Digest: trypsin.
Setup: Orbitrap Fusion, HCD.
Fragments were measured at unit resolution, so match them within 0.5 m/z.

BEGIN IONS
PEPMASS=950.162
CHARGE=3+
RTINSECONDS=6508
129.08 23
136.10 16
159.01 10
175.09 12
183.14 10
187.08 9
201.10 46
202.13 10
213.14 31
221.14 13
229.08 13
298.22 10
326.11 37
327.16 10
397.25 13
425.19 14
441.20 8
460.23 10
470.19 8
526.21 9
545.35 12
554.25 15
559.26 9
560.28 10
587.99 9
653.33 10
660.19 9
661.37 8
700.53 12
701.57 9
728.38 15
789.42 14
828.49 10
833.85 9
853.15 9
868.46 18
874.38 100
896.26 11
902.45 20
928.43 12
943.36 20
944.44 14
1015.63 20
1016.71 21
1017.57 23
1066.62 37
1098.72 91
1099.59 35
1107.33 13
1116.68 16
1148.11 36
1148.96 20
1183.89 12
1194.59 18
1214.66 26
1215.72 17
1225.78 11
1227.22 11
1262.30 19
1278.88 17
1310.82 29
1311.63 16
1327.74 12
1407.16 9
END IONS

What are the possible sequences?
DLPDLVYM[Oxidation]TEAEKIQAIIEDIKER
Match confidence: high

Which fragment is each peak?
874.38 -> y22^3+, 1098.72 -> y18^2+, 201.10 -> a2, 326.11 -> b3, 1148.11 -> y19^2+, 1310.82 -> y22^2+, 1214.66 -> y10, 902.45 -> y7, 1015.63 -> y8, 943.36 -> y16^2+, 1262.30 -> y21^2+, 1215.72 -> y10 M+1, 136.10 -> imm(Y), 728.38 -> y12^2+, 554.25 -> b5, 789.42 -> y6, 229.08 -> b2, 545.35 -> y4, 1327.74 -> y11, 175.09 -> y1, 828.49 -> y14^2+, 298.22 -> a3, 653.33 -> b6, 660.19 -> y5, 441.20 -> b4

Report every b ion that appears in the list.
b2, b3, b4, b5 and b6.

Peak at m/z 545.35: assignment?
The ion y4 gives the peak at m/z 545.35; it corresponds to the last 4 residues (IKER), charge 1+.